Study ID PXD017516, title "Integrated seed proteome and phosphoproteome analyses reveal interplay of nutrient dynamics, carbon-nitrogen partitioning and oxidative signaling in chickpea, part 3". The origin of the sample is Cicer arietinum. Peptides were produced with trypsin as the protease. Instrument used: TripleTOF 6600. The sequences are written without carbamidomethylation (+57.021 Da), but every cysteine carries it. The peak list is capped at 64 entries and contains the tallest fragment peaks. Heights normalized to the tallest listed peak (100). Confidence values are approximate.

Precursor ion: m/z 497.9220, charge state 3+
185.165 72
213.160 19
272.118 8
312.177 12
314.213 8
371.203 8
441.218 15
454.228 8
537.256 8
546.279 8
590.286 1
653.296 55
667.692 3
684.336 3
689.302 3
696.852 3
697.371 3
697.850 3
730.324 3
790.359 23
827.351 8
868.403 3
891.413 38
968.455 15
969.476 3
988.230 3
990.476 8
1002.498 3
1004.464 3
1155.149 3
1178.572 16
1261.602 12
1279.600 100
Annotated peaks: {"312.177": "y2", "441.218": "y3", "653.296": "y5", "790.359": "y6", "891.413": "y7", "990.476": "y8", "1178.572": "y10", "1279.600": "y11", "696.852": "y12^2+", "213.160": "b2", "314.213": "b3", "537.256": "y9-18^2+", "1261.602": "y11-18", "185.165": "a2"}
Proposed peptide: VITSTVTHPDEHR
ID confidence: 0.99
Other contenders: none found
Modified residues: none
Theoretical neutral mass: 1490.7478 Da
Share of listed intensity explained: 81%
Bonds covered: 9 of 12
Protein match: Glutamate decarboxylase (LOC101507582, A0A1S2Z552)
Protein's organism: Cicer arietinum
Measured neutral mass: 1490.744 Da